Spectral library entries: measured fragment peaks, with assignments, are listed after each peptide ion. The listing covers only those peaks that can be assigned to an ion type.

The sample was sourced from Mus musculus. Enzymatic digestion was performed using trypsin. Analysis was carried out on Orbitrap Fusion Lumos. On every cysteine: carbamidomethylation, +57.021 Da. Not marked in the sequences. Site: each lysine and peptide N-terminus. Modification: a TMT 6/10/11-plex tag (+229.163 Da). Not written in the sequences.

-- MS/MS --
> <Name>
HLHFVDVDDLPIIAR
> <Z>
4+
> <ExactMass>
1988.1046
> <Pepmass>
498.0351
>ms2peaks
[120.081,40%] (F immonium)
[158.093,10%] (y1-NH3+)
[175.119,40%] (y1+)
[183.150,43%] (int(LP-CO))
[187.108,11%] (int(VD-CO))
[211.145,27%] (int(LP))
[215.103,9%] (int(VD))
[229.130,17%] (y2-NH3+)
[230.171,17%] (tag ion)
[246.157,12%] (y2+)
[285.193,21%] (y5++)
[309.191,100%] (b3++)
[324.229,8%] (int(LPI))
[339.235,6%] (a1+)
[342.214,9%] (y3-NH3+)
[359.241,58%] (y3+)
[362.172,11%] (int(FVD))
[367.230,39%] (b1+)
[382.725,61%] (b4++)
[432.259,19%] (b5++)
[452.319,7%] (a2+)
[472.325,55%] (y4+)
[480.314,58%] (b2+)
[489.773,97%] (b6++)
[552.352,5%] (y5-NH3+)
[569.378,98%] (y5+)
[589.379,12%] (a3+)
[596.821,13%] (b8++)
[617.373,48%] (b3+)
[654.334,16%] (b9++)
[764.442,10%] (b4+)
Match confidence: 99%

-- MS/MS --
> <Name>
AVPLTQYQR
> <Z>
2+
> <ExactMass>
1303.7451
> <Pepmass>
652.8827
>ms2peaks
[136.076,20%] (Y immonium)
[175.119,19%] (y1+)
[230.171,100%] (tag ion)
[273.213,17%] (a1+)
[301.208,43%] (b1+)
[372.282,11%] (a2+)
[400.276,30%] (b2+)
[610.413,9%] (b4+)
[711.461,6%] (b5+)
[905.484,22%] (y7+)
Match confidence: 99%

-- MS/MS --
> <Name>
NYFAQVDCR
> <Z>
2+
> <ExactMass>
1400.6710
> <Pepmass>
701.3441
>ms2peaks
[120.081,5%] (F immonium)
[133.043,10%] (C(cam) immonium)
[136.076,4%] (Y immonium)
[158.093,6%] (y1-NH3+)
[175.119,20%] (y1+)
[230.170,100%] (tag ion)
[316.219,6%] (a1+)
[318.124,10%] (y2-NH3+)
[335.150,64%] (y2+)
[344.214,17%] (b1+)
[479.282,10%] (a2+)
[507.277,16%] (b2+)
[626.351,7%] (a3+)
[654.346,17%] (b3+)
[725.383,12%] (b4+)
[853.439,9%] (b5+)
[1067.534,5%] (b7+)
Match confidence: 99%